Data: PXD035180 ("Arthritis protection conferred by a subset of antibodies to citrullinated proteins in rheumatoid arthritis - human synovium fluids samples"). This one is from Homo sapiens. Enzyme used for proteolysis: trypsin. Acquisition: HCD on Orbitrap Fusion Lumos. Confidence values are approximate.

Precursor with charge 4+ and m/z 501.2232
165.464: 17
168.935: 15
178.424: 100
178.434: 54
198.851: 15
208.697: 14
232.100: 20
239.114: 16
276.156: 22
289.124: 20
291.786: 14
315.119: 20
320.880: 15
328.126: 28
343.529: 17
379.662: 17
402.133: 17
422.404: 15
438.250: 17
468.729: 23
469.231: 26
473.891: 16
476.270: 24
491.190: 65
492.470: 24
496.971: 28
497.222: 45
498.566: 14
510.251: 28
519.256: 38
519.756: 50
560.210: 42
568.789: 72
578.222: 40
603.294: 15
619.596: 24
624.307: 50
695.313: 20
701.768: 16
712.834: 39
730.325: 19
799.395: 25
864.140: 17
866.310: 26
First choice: H[Oxidation]SSYSC[Carbamidomethyl]QVTHEGHTVEK (0.70)
Neutral mass: 2000.864 Da
Assignments: 239.11 [internal TH] | 276.16 [y2] | 328.13 [b3] | 468.73 [y8++] | 469.23 [y8++ M+1] | 476.27 [y4] | 491.19 [b4] | 496.97 [prec-NH3++++] | 497.22 [prec-NH3++++ M+1] | 510.25 [y9-H2O++] | 519.26 [y9++] | 560.21 [b5-H2O] | 568.79 [y10++] | 578.22 [b5] | 624.31 [y11-NH3++] | 712.83 [y12++] | 799.40 [y7] | 866.31 [b7]